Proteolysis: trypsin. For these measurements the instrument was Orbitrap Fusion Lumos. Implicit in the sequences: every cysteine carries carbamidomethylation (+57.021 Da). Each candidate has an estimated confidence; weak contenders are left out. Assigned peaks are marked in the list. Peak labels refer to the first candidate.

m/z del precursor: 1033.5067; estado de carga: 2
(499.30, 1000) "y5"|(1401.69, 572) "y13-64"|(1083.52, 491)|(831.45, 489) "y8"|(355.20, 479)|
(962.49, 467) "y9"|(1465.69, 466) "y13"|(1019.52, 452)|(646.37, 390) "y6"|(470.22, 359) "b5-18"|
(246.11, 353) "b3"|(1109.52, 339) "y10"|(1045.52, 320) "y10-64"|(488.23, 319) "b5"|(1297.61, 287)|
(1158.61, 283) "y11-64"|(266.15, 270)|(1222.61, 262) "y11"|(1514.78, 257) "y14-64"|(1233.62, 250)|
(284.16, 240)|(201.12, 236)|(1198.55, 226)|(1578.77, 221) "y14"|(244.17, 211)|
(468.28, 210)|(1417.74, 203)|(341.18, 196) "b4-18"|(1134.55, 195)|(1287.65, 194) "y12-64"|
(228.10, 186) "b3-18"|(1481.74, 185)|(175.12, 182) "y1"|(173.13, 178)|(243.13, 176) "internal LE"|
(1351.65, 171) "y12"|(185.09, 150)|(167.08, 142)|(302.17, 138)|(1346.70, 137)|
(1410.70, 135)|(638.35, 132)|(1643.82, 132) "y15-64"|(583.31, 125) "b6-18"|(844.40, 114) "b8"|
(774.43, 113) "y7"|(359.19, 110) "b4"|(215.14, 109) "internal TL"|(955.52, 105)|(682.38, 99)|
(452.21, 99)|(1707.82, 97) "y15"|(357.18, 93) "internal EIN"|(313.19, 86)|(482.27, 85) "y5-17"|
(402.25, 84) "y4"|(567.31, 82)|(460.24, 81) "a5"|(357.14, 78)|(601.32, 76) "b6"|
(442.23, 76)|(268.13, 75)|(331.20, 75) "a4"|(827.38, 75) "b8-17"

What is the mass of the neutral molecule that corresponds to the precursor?
It is 2064.999 Da, since (m/z − 1.00728) × 2 gives that value.

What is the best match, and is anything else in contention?
SGTLEINELM(ox)MGQFPGGIR, 0.99

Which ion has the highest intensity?
What appears at m/z 499.30 is y5, namely the last 5 residues (PGGIR), charge 1+.

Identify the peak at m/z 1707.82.
The peak at m/z 1707.82 belongs to y15, i.e. the last 15 residues (EINELMMGQFPGGIR), charge 1+.